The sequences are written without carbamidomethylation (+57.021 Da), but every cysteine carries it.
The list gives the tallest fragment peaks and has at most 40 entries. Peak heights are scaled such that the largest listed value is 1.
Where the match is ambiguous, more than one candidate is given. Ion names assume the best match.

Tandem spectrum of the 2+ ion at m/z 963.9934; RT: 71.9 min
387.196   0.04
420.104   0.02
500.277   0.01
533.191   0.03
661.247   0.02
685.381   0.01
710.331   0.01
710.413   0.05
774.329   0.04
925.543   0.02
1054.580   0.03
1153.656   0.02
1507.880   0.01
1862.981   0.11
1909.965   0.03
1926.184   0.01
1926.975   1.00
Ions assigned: y3 at 387.196, y4 at 500.277, y6 at 710.413, y8 at 925.543, y9 at 1054.580, y10 at 1153.656, y13 at 1507.880, b3 at 420.104, b4 at 533.191, b5 at 661.247, b6 at 774.329, b6-CH4SO at 710.331, prec at 1926.975
First choice: [Acetyl]-M[Oxidation]DDIQLVESKPLIPDR
Est. probability: 0.99
Next best: none in contention
Modified residues: acetylation on the N-terminus and oxidation on M1; Precursor mass error: -2.4 ppm; Order not fixed by the main ion series: M1-D3, S9-K10, P11-L12, P14-R16

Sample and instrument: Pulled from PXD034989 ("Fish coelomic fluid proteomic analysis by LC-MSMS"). Cleaved with trypsin. Run on timsTOF Pro.